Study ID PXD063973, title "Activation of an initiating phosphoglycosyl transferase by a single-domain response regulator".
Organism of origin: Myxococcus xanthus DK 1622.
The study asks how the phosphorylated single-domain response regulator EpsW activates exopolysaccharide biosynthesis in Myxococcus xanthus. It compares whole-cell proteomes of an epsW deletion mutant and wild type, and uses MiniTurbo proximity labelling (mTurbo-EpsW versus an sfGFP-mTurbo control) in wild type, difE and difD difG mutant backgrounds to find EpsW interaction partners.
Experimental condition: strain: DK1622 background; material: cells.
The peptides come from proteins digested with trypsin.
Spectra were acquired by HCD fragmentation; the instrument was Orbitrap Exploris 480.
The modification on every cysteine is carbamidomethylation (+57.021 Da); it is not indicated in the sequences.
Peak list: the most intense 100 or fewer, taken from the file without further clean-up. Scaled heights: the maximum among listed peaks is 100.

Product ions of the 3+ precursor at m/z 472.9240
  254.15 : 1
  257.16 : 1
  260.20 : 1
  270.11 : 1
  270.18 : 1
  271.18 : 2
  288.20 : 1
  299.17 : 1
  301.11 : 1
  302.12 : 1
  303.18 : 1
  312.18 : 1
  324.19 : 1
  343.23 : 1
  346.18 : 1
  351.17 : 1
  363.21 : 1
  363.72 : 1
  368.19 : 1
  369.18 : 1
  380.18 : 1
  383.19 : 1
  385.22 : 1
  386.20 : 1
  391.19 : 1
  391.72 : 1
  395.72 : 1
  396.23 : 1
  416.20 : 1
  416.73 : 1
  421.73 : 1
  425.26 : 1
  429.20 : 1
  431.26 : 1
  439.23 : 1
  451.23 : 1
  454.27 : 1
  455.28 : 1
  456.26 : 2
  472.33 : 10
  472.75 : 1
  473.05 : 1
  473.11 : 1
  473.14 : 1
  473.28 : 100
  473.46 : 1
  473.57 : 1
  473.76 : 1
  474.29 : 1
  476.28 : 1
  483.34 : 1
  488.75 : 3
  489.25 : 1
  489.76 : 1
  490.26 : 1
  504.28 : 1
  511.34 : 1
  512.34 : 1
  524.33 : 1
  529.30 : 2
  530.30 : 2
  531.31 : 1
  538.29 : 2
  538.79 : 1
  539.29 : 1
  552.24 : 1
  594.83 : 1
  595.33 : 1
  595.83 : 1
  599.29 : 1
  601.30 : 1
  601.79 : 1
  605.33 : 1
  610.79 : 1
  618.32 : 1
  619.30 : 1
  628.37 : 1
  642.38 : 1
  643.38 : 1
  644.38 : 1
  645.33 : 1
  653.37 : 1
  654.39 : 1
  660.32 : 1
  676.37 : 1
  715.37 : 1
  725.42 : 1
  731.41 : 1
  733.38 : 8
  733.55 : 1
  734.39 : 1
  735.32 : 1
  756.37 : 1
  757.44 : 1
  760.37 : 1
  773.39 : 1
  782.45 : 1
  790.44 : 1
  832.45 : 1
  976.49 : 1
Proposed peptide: EVLVGEHEVLHR, very high
Modified residues: none; Calculated monoisotopic mass: 1415.7521 Da; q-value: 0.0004; Source protein: Conserved domain protein (MXAN_1034, Q1DDH8); Species: Myxococcus xanthus; Measured neutral mass: 1415.750 Da
Peak assignments: [(312.18, "y2+"), (425.26, "y3+"), (524.33, "y4+"), (653.37, "y5+"), (790.44, "y6+"), (395.72, "y6++"), (976.49, "y8+"), (488.75, "y8++"), (538.29, "y9++"), (594.83, "y10++"), (254.15, "y4-NH3++"), (451.23, "y7-H2O++"), (324.19, "b3-H2O+"), (489.25, "y8++ isotope"), (489.76, "y8++ 2nd isotope"), (538.79, "y9++ isotope"), (539.29, "y9++ 2nd isotope"), (595.33, "y10++ isotope"), (595.83, "y10++ 2nd isotope")]
Probable co-eluting peptide: LVGAETLSR (2+, m/z 473.27): b3+ 270.18, y4+ 476.28, y5+ 605.33, y6+ 676.37, y7+ 733.38, y8+ 832.45